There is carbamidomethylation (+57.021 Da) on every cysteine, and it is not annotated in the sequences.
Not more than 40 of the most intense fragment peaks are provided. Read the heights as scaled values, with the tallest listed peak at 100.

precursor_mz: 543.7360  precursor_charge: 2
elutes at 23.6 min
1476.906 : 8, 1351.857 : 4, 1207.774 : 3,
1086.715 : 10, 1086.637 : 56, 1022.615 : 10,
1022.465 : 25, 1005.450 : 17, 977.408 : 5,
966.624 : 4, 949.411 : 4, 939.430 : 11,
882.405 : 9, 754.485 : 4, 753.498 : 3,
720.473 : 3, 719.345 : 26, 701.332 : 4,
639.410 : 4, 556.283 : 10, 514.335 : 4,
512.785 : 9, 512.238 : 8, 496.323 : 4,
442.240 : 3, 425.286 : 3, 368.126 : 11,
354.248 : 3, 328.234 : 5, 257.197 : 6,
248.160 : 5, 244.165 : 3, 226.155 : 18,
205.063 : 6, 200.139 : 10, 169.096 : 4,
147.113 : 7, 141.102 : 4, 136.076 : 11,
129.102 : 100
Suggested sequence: M[+15.9949]GYYNGHTK
Est. probability: 99%
Error: -2.4 ppm
Bonds covered: 7 of 8
Source protein: Tyrosine-protein kinase Lck (LCK, P06239)
Species: Homo sapiens
Precursor neutral mass: 1085.457 Da
What each peak is: 129.10 = y1-H2O; 136.08 = imm(Y); 147.11 = y1; 205.06 = b2; 248.16 = y2; 368.13 = b3; 442.24 = y4; 556.28 = y5; 701.33 = y6-H2O; 719.35 = y6; 882.41 = y7; 939.43 = y8

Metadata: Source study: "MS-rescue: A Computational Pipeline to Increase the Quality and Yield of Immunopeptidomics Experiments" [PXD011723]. The analysed material came from Homo sapiens. Protease: none. Acquisition was done on Orbitrap Fusion Lumos.